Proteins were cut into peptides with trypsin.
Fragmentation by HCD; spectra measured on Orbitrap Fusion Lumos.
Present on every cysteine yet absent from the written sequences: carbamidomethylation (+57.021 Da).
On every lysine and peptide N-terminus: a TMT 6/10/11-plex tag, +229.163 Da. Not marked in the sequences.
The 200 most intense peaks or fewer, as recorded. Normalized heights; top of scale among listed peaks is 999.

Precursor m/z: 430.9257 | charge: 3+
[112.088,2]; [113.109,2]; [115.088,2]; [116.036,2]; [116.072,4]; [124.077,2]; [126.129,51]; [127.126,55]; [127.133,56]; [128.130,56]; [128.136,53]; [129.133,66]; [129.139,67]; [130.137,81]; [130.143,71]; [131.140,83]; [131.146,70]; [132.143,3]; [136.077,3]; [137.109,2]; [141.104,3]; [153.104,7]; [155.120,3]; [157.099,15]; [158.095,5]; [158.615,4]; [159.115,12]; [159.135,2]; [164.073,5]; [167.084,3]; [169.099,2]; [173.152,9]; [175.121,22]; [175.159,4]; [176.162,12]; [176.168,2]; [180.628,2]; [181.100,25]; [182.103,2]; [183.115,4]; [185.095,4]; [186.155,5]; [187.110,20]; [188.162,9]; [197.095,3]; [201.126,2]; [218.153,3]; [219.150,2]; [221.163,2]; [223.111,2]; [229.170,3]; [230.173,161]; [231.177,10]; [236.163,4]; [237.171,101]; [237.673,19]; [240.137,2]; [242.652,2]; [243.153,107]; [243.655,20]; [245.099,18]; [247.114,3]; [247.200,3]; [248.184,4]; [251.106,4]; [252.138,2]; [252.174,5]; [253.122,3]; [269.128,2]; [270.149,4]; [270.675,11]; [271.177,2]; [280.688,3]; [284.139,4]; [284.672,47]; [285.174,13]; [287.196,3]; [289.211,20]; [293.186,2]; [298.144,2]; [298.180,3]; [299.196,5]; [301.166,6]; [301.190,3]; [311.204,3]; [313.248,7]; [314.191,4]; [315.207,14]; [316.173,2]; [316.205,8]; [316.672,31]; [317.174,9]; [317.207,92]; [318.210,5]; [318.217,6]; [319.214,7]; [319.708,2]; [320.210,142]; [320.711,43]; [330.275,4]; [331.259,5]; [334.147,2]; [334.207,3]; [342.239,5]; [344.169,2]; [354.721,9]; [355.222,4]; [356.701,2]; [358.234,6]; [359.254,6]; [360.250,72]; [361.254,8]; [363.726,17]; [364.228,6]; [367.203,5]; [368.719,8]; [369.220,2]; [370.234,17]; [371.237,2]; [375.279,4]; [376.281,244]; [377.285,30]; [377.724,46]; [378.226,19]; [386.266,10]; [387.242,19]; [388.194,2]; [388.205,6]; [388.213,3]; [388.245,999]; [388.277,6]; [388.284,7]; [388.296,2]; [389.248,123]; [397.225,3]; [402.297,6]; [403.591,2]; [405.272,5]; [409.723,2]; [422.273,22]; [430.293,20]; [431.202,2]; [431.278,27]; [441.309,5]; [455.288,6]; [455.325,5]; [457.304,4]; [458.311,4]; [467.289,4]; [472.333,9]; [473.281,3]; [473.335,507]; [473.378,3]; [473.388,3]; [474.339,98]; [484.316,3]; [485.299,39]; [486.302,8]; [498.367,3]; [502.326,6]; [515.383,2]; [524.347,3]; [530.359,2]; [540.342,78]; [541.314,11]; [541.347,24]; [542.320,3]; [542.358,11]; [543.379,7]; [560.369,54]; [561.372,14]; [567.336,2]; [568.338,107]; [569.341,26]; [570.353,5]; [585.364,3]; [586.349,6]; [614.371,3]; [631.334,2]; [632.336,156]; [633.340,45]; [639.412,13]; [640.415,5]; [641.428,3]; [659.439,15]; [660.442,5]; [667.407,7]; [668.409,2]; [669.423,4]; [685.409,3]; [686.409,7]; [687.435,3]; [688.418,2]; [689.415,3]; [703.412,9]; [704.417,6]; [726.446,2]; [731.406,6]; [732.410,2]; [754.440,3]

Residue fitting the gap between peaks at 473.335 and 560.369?
The gap comes to 87.034. The residue that fits is serine (S), residue mass 87.032.

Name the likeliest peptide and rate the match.
SAPM[Oxidation]VSPK
Probability correct: 0.99

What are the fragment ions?
388.245 = b2; 473.335 = y2; 376.281 = y1; 230.173 = cleaved tag; 632.336 = b4; 568.338 = b4-CH4SO; 237.171 = y2²⁺; 474.339 = y2 13C; 317.207 = b1; 131.140 = reporter ion; 130.137 = reporter ion; 360.250 = a2; 130.143 = reporter ion; 131.146 = reporter ion; 129.139 = reporter ion; 129.133 = reporter ion; 128.130 = reporter ion; 127.133 = reporter ion; 127.126 = reporter ion; 560.369 = y3; 128.136 = reporter ion; 126.129 = reporter ion; 633.340 = b4 13C; 485.299 = b3; 377.285 = y1 13C; 569.341 = b4-CH4SO 13C; 187.110 = internal-VS; 289.211 = a1; 237.673 = y2²⁺ 13C; 245.099 = internal-PM[Oxidation]; 370.234 = b2-H2O; 659.439 = y4; 157.099 = internal-SP-CO; 561.372 = y3 13C; 159.115 = internal-VS-CO; 542.358 = y3-H2O; 231.177 = cleaved tag 13C; 703.412 = a5; 361.254 = a2 13C; 486.302 = b3 13C; 667.407 = b5-CH4SO; 731.406 = b5; 704.417 = a5 13C; 359.254 = y1-NH3; 455.325 = y2-H2O; 660.442 = y4 13C; 318.210 = b1 13C; 185.095 = internal-SP; 457.304 = a3; 467.289 = b3-H2O; 141.104 = internal-AP-CO; 641.428 = y4-H2O; 280.688 = y3²⁺; 754.440 = b6-CH4SO; 167.084 = internal-SP-H2O; 132.143 = reporter ion 13C; 247.114 = internal-M[Oxidation]V; 431.202 = internal-PM[Oxidation]VS; 371.237 = b2-H2O 13C; 668.409 = b5-CH4SO 13C; 732.410 = b5 13C; 169.099 = internal-AP; 334.147 = internal-M[Oxidation]VS; 344.169 = internal-PM[Oxidation]V

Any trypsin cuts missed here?
None were missed.